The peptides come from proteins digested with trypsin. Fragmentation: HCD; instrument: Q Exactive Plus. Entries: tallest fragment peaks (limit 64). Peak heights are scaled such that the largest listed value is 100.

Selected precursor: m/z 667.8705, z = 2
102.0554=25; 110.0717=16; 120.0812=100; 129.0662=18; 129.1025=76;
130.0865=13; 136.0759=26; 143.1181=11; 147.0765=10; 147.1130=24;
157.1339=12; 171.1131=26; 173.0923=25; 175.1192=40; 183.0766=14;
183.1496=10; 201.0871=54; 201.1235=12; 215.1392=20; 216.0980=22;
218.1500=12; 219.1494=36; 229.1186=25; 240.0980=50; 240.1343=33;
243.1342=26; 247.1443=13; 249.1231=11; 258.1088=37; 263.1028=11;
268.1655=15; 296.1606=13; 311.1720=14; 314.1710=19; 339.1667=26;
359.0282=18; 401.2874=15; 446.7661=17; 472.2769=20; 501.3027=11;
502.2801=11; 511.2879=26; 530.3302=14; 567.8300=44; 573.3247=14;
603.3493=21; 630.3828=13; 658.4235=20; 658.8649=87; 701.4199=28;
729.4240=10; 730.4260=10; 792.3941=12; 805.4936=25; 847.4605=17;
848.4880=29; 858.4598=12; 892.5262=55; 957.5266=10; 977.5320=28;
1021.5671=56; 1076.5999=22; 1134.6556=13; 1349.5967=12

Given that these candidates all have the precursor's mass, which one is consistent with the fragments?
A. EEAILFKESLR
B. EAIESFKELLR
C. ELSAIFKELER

It's B: EAIESFKELLR.

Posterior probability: 0.99
Peak labels:
- 120.0812: Imm-F
- 658.8649: precursor-H2O++
- 1021.5671: y8+
- 892.5262: y7+
- 201.0871: b2+
- 567.8300: y9++
- 175.1192: y1+
- 511.2879: y8++
- 243.1342: int(IE)
- 805.4936: y6+
- 102.0554: a1+
- 173.0923: a2+
- 603.3493: y10++
- 215.1392: int(IE-CO)
- 658.4235: y5+
- 314.1710: b3+
- 446.7661: y7++
- 401.2874: y3+
- 183.0766: b2-H2O+
- 530.3302: y4+
- 296.1606: b3-H2O+
- 1134.6556: y9+
- 502.2801: y8-H2O++
Probable co-eluting peptide: EQVEFAVEAIAK, charge 2, m/z 667.36; its peaks: y1+ 147.1130, y2+ 218.1500, b2+ 258.1088, y6+ 630.3828, y7+ 701.4199, y8+ 848.4880, y9+ 977.5320, y10+ 1076.5999